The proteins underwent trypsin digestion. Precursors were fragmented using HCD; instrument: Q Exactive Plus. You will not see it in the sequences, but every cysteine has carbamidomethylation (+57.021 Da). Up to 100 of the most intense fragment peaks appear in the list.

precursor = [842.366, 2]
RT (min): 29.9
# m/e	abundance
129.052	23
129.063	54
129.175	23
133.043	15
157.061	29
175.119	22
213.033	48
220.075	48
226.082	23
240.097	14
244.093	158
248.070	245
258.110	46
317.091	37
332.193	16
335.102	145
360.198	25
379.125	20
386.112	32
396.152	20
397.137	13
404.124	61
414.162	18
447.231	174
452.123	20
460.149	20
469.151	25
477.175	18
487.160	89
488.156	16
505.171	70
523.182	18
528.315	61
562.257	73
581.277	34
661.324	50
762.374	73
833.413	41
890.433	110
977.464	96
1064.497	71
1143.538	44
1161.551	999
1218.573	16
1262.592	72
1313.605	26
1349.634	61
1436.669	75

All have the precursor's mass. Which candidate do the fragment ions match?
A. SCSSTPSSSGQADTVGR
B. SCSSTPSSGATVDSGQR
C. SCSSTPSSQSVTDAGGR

SCSSTPSSGATVDSGQR, candidate B.

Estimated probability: 99%
Assignments: 133.04 = immonium C(cam), 175.12 = y1+, 220.08 = a2+, 248.07 = b2+, 317.09 = b3-H2O+, 335.10 = b3+, 360.20 = y3+, 404.12 = b4-H2O+, 447.23 = y4+, 505.17 = b5-H2O+, 523.18 = b5+, 562.26 = y5+, 581.28 = y12++, 661.32 = y6+, 762.37 = y7+, 833.41 = y8+, 890.43 = y9+, 977.46 = y10+, 1064.50 = y11+, 1143.54 = y12-H2O+, 1161.55 = y12+, 1262.59 = y13+, 1349.63 = y14+, 1436.67 = y15+